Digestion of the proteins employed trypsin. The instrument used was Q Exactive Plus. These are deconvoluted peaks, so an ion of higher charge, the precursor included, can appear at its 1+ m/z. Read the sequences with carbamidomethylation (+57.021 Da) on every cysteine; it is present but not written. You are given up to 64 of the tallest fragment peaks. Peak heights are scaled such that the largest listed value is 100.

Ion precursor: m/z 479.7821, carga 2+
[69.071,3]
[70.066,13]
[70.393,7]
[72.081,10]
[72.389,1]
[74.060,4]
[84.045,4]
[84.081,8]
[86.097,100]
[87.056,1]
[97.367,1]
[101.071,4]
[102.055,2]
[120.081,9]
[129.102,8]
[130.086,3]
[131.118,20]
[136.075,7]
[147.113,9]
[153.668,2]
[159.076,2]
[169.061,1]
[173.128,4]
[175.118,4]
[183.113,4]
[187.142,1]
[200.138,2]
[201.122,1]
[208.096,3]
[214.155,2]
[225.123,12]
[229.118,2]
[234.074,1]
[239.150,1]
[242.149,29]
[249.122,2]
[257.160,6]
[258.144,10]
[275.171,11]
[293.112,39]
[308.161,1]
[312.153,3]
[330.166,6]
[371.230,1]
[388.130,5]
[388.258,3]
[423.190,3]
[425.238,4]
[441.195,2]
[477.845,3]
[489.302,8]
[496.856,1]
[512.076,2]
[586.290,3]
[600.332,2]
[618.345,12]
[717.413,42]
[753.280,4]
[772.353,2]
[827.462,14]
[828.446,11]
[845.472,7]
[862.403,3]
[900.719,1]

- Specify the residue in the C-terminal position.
  Lysine (K).

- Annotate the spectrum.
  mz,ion
147.11,y1 +K
275.17,y2 +Q
388.26,y3 +I
489.30,y4 +T
618.35,y5 +E
717.41,y6 +V
845.47,y7 +Q
242.15,b2 +IQ
129.10,y1-H2O
130.09,y1-NH3
257.16,y2-H2O
258.14,y2-NH3
371.23,y3-NH3
600.33,y5-H2O
827.46,y7-H2O
828.45,y7-NH3
225.12,b2-NH3
214.16,a2
201.12,VE-CO internal
229.12,VE internal
312.15,VET-H2O internal
330.17,VET internal
72.08,V immonium
74.06,T immonium
84.05,E-H2O immonium
84.08,K-NH3 immonium
86.10,L/I immonium
101.07,Q immonium
102.06,E immonium

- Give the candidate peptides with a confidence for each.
  IQVETIQK
Assignment confidence: 0.99

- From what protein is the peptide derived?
  Alpha-1,2-mannosidase, putative (SAMN05444388_105105, A0A1M5NS02), residues 335 to 342; number of other genes with the same peptide: 1.

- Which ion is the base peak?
  m/z 86.097, ion L/I immonium, the immonium ion of leucine or isoleucine.

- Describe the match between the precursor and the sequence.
  Error in ppm: +0.2 (calculated m/z 479.7820).

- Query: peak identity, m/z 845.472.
  m/z 845.472 is labelled y7, which refers to the last 7 residues (QVETIQK), charge 1+.